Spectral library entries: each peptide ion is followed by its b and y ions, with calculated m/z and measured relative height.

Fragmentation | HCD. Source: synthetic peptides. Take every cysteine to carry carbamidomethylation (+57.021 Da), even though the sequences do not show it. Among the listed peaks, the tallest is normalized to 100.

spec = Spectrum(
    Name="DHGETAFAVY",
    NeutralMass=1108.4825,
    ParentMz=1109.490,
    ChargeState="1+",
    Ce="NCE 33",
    data=[
    (182.081,1,"y1+"),
    (253.093,100,"b2+"),
    (281.150,3,"y2+"),
    (310.115,43,"b3+"),
    (439.157,62,"b4+"),
    (540.205,42,"b5+"),
    (611.242,91,"b6+"),
    (758.310,67,"b7+"),
    (829.348,75,"b8+"),
    (928.416,22,"b9+"),
    (994.463,2,"y9+")
]
)

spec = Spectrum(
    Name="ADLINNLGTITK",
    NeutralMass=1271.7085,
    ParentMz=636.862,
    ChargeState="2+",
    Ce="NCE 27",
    data=[
    (147.113,5,"y1+"),
    (187.071,7,"b2+"),
    (248.160,14,"y2+"),
    (300.155,67,"b3+"),
    (361.245,6,"y3+"),
    (413.239,10,"b4+"),
    (462.292,6,"y4+"),
    (487.287,6,"y9++"),
    (519.314,29,"y5+"),
    (527.282,2,"b5+"),
    (543.830,11,"y10++"),
    (632.398,12,"y6+"),
    (641.325,2,"b6+"),
    (746.441,19,"y7+"),
    (754.409,4,"b7+"),
    (860.484,100,"y8+"),
    (973.568,32,"y9+"),
    (1086.652,4,"y10+")
]
)

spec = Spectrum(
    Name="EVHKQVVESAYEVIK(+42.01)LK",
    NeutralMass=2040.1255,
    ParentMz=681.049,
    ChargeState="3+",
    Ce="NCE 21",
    data=[
    (147.113,11,"y1+"),
    (229.118,3,"b2+"),
    (260.197,5,"y2+"),
    (410.737,22,"b7++"),
    (430.302,31,"y3+"),
    (467.784,24,"y7++"),
    (475.259,21,"b8++"),
    (503.303,3,"y8++"),
    (518.775,18,"b9++"),
    (543.386,37,"y4+"),
    (546.819,10,"y9++"),
    (554.293,100,"b10++"),
    (611.340,3,"y10++"),
    (635.825,58,"b11++"),
    (642.455,44,"y5+"),
    (700.346,64,"b12++"),
    (721.399,4,"b6+"),
    (749.880,59,"b13++"),
    (771.497,67,"y6+"),
    (806.422,38,"b14++"),
    (820.468,4,"b7+"),
    (891.475,22,"b15++"),
    (907.015,11,"y15++"),
    (934.561,91,"y7+"),
    (948.017,29,"b16++"),
    (949.510,5,"b8+"),
    (1005.598,15,"y8+"),
    (1092.630,21,"y9+"),
    (1107.579,12,"b10+"),
    (1221.672,11,"y10+")
]
)

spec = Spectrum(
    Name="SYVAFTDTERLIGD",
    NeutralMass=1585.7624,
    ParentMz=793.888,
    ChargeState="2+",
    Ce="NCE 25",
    data=[
    (134.045,2,"y1+"),
    (191.066,11,"y2+"),
    (251.103,100,"b2+"),
    (304.150,14,"y3+"),
    (350.171,89,"b3+"),
    (417.234,3,"y4+"),
    (421.208,51,"b4+"),
    (568.277,15,"b5+"),
    (573.336,13,"y5+"),
    (583.788,3,"y10++"),
    (585.775,67,"b10++"),
    (619.307,3,"y11++"),
    (642.317,20,"b11++"),
    (668.841,6,"y12++"),
    (669.324,8,"b6+"),
    (698.859,4,"b12++"),
    (702.378,8,"y6+"),
    (727.370,4,"b13++"),
    (803.426,17,"y7+"),
    (918.453,37,"y8+"),
    (1019.500,85,"y9+"),
    (1166.569,71,"y10+"),
    (1170.543,15,"b10+"),
    (1237.606,68,"y11+"),
    (1283.627,48,"b11+"),
    (1336.674,18,"y12+"),
    (1396.711,7,"b12+")
]
)

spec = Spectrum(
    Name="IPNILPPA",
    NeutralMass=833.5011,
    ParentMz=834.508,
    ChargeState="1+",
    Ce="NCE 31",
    data=[
    (187.108,18,"y2+"),
    (211.144,6,"b2+"),
    (284.160,100,"y3+"),
    (325.187,73,"b3+"),
    (397.245,3,"y4+"),
    (438.271,89,"b4+"),
    (551.355,29,"b5+"),
    (648.408,3,"b6+")
]
)

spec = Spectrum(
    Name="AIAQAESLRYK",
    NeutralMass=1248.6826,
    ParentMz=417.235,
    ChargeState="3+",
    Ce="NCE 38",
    data=[
    (147.113,17,"y1+"),
    (185.128,46,"b2+"),
    (256.166,4,"b3+"),
    (290.184,1,"y4++"),
    (310.176,22,"y2+"),
    (333.700,11,"y5++"),
    (398.222,4,"y6++"),
    (433.740,4,"y7++"),
    (466.277,22,"y3+"),
    (533.288,1,"y9++"),
    (579.361,22,"y4+"),
    (666.393,82,"y5+"),
    (795.436,49,"y6+"),
    (866.473,100,"y7+"),
    (994.532,4,"y8+"),
    (1065.569,2,"y9+")
]
)

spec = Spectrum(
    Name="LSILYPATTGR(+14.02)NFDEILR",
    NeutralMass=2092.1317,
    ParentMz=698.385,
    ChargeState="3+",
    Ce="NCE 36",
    data=[
    (175.119,13,"y1+"),
    (201.123,13,"b2+"),
    (314.207,14,"b3+"),
    (401.287,5,"y3+"),
    (530.330,14,"y4+"),
    (645.357,2,"y5+"),
    (668.354,5,"y11++"),
    (703.873,7,"y12++"),
    (752.399,100,"y13++"),
    (792.425,2,"y6+"),
    (833.931,51,"y14++"),
    (890.473,34,"y15++"),
    (906.468,4,"y7+"),
    (947.015,11,"y16++"),
    (990.531,12,"y17++")
]
)

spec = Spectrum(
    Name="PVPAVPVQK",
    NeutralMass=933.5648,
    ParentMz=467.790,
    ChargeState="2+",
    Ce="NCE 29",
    data=[
    (147.113,4,"y1+"),
    (197.128,32,"b2+"),
    (275.171,6,"y2+"),
    (365.218,4,"b4+"),
    (369.729,100,"y7++"),
    (374.240,1,"y3+"),
    (419.263,1,"y8++"),
    (464.287,6,"b5+"),
    (471.293,64,"y4+"),
    (570.361,15,"y5+"),
    (641.398,13,"y6+"),
    (738.451,88,"y7+"),
    (837.519,1,"y8+")
]
)

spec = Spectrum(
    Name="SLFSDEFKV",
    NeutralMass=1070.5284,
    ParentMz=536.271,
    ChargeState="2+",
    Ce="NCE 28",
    data=[
    (118.086,2,"y1+"),
    (201.123,41,"b2+"),
    (246.181,11,"y2+"),
    (348.192,5,"b3+"),
    (393.250,8,"y3+"),
    (436.213,12,"y7++"),
    (492.755,1,"y8++"),
    (522.292,4,"y4+"),
    (637.319,10,"y5+"),
    (724.351,39,"y6+"),
    (871.420,100,"y7+"),
    (984.504,1,"y8+")
]
)

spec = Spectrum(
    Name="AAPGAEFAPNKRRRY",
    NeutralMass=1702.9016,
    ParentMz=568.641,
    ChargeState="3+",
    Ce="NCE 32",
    data=[
    (143.081,21,"b2+"),
    (530.810,14,"y8++"),
    (604.344,36,"y9++"),
    (668.865,29,"y10++"),
    (704.384,36,"y11++"),
    (732.895,100,"y12++"),
    (781.421,71,"y13++")
]
)

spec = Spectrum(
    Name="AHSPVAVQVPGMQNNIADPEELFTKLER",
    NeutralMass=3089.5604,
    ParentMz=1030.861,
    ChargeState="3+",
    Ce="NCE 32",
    data=[
    (175.119,13,"y1+"),
    (209.103,67,"b2+"),
    (296.135,55,"b3+"),
    (304.162,4,"y2+"),
    (417.246,7,"y3+"),
    (492.257,6,"b5+"),
    (518.295,4,"y8++"),
    (522.285,3,"b11++"),
    (545.341,4,"y4+"),
    (563.294,10,"b6+"),
    (582.817,3,"y9++"),
    (631.343,48,"y10++"),
    (646.388,10,"y5+"),
    (662.362,16,"b7+"),
    (688.856,5,"y11++"),
    (724.375,4,"y12++"),
    (765.878,4,"b15++"),
    (780.917,4,"y13++"),
    (790.421,28,"b8+"),
    (793.457,12,"y6+"),
    (822.420,4,"b16++"),
    (889.489,61,"b9+"),
    (906.541,10,"y7+"),
    (1024.510,4,"y17++"),
    (1035.583,11,"y8+"),
    (1093.021,11,"b21++"),
    (1101.547,42,"y19++"),
    (1151.081,4,"y20++"),
    (1164.626,6,"y9+"),
    (1174.604,7,"b12+"),
    (1215.110,3,"y21++"),
    (1261.679,100,"y10+"),
    (1264.644,5,"y22++"),
    (1300.163,5,"y23++"),
    (1302.662,7,"b13+"),
    (1376.706,26,"y11+"),
    (1398.224,9,"y25++"),
    (1441.740,8,"y26++"),
    (1447.743,43,"y12+"),
    (1530.748,3,"b15+"),
    (1560.827,5,"y13+"),
    (1788.913,3,"y15+"),
    (1829.896,3,"b18+")
]
)

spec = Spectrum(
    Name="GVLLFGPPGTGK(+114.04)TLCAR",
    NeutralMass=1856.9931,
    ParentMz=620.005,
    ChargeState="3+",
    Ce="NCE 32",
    data=[
    (157.097,9,"b2+"),
    (175.119,5,"y1+"),
    (270.181,32,"b3+"),
    (383.265,5,"b4+"),
    (406.187,4,"y3+"),
    (519.271,5,"y4+"),
    (539.277,2,"y9++"),
    (587.803,17,"y10++"),
    (620.318,16,"y5+"),
    (636.330,100,"y11++"),
    (664.841,34,"y12++"),
    (738.375,19,"y13++"),
    (794.917,4,"y14++"),
    (862.456,3,"y6+"),
    (919.478,9,"y7+"),
    (1020.526,4,"y8+"),
    (1077.547,7,"y9+"),
    (1174.600,34,"y10+"),
    (1271.652,2,"y11+"),
    (1328.674,2,"y12+")
]
)